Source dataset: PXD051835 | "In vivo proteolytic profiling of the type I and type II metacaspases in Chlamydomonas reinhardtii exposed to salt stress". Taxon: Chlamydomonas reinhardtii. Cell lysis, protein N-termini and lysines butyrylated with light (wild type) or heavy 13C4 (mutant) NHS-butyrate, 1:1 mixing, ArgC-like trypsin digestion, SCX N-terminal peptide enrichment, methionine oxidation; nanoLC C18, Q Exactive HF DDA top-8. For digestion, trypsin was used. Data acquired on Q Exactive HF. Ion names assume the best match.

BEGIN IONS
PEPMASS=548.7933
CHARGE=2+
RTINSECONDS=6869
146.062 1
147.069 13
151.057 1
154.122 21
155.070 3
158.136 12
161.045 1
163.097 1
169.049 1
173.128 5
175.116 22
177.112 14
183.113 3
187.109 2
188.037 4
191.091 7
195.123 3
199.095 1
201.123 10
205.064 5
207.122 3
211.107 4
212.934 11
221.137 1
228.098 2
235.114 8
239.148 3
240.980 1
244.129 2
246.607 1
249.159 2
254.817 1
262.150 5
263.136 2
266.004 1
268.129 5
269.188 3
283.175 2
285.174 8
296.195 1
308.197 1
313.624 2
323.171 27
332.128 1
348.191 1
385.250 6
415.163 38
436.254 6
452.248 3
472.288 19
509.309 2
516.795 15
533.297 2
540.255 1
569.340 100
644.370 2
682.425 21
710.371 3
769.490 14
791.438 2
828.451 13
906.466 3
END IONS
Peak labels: 175.12 y1 +R | 262.15 y2 +S | 472.29 y4 +PL | 569.34 y5 +P | 285.17 y5++ | 682.43 y6 +L | 211.11 b2 +(-17.03)-QV | 268.13 b3 +G | 415.16 b4 +M(+15.99) | 183.11 a2 | 516.80 prec-CH4SO++ | 173.13 int(LS-CO) | 201.12 int(LS) | 205.06 int(GM(+15.99)) | 308.20 int(LPP)
Possible peptides:
#1 (-17.03)-QVGM(+15.99)LPPLSR (confidence 99%)
Modified residues: cyclisation to pyroglutamate on the N-terminus and oxidation on M4 | Chemical formula: C48H81N13O14S | Precursor mass error: -2.4 ppm | Matched intensity: 54% | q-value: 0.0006 | Species: Chlamydomonas reinhardtii | Order taken from the database: Q1-V2, P7-L8